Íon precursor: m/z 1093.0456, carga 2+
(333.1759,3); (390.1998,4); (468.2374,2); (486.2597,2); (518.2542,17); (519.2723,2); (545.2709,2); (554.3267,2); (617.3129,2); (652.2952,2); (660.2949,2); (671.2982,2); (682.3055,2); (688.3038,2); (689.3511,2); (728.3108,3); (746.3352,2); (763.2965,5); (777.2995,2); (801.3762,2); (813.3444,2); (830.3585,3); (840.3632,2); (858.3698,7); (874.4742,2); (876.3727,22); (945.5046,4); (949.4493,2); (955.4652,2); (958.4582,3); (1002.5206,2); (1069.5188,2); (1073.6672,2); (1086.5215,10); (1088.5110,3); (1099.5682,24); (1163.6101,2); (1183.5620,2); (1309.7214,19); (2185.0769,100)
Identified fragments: y3 = 333.1759 | y4 = 390.1998 | y5 = 518.2542 | y9 = 874.4742 | y10 = 945.5046 | y11 = 1002.5206 | y12 = 1099.5682 | y14 = 1309.7214 | y20^2+ = 958.4582 | b5 = 486.2597 | b7 = 688.3038 | b9 = 876.3727 | b11 = 1086.5215 | b12 = 1183.5620 | y20-H2O^2+ = 949.4493 | b5-H2O = 468.2374 | b9-H2O = 858.3698 | precursor = 2185.0769
Call: GVITDSDGMPLPGASVAVQGGQ(deam)K, 0.95
Modified residues: deamidation on Q22; Chemical formula: C92H153N25O34S; Share of listed intensity explained: 81%; Bonds covered: 11 of 22; Precursor neutral mass: 2184.077 Da

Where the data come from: The sample material stems from Flavobacterium johnsoniae. The sample: medium: CYE medium. For digestion, trypsin was used. The instrument in this experiment was timsTOF Pro.